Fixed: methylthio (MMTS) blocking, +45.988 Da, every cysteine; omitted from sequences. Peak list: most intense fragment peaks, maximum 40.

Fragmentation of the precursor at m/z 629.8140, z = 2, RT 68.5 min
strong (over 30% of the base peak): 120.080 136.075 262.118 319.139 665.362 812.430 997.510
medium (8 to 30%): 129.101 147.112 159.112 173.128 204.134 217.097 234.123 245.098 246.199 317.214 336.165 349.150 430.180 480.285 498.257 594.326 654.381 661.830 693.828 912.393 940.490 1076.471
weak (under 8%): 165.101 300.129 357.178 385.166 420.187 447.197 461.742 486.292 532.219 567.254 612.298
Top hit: FNGQFANYAVK, 99%
Elemental formula: C59H83N15O16 | Monoisotopic mass: 1257.6142 Da | Precursor mass error: -0.6 ppm | Explained intensity: 71% | Bond coverage: 8 of 10 | Precursor neutral mass: 1257.613 Da | Order taken from the database: F1-N2, A9-V10
Ions assigned: 120.08 -> immonium F, 129.10 -> y1-H2O, 136.08 -> immonium Y, 147.11 -> y1, 234.12 -> a2, 262.12 -> b2, 300.13 -> int. NGQ, 317.21 -> y3, 319.14 -> b3, 349.15 -> int. ANY, 420.19 -> int. ANYA, 430.18 -> b4-NH3, 447.20 -> b4, 480.29 -> y4, 594.33 -> y5, 665.36 -> y6, 812.43 -> y7, 940.49 -> y8, 997.51 -> y9

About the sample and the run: Digest: trypsin. The experiment used LTQ Orbitrap Elite as its mass spectrometer.